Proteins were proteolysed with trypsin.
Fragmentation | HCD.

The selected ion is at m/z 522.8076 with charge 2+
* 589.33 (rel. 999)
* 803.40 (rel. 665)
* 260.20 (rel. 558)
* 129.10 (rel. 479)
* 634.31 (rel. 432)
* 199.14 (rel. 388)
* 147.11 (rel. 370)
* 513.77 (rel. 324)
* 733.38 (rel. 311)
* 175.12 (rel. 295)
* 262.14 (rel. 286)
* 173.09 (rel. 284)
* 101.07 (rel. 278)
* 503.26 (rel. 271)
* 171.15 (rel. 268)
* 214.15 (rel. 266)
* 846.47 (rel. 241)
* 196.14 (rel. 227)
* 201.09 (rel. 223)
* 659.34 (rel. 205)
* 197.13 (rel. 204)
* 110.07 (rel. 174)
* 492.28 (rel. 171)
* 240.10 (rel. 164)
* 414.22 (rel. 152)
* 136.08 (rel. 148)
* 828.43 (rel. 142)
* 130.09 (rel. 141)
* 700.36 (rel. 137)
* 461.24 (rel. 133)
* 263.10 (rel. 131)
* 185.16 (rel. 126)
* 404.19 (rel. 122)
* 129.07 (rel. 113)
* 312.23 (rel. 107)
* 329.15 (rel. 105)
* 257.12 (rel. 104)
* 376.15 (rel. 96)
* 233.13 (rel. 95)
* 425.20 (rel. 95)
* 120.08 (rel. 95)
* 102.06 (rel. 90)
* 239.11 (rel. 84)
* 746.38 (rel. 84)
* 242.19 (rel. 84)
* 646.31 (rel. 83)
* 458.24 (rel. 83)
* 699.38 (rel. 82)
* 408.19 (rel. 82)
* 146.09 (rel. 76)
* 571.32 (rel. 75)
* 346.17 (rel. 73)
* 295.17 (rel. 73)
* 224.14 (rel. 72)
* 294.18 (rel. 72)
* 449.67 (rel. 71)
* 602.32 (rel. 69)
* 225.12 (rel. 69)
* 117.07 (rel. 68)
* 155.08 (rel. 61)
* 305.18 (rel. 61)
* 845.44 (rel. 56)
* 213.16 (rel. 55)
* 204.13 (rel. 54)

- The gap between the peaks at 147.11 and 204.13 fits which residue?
  The spacing of 57.02 matches glycine (G), whose residue mass is 57.02.

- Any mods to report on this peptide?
  No modification to report.

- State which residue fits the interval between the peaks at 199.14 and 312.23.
  gap=113.09; residue=leucine or isoleucine (L/I); residue mass=113.08

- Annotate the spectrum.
  101.07 = immonium Q, 129.10 = y1-18, 130.09 = y1-17, 147.11 = y1, 171.15 = a2, 199.14 = b2, 204.13 = y2, 305.18 = y3, 312.23 = b3, 634.31 = y7, 733.38 = y8, 846.47 = y9

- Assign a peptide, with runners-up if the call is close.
  - VVIVGGSQTGK 0.99

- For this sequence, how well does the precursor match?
  Against the calculated m/z of 522.8060, the error is +3.0 ppm.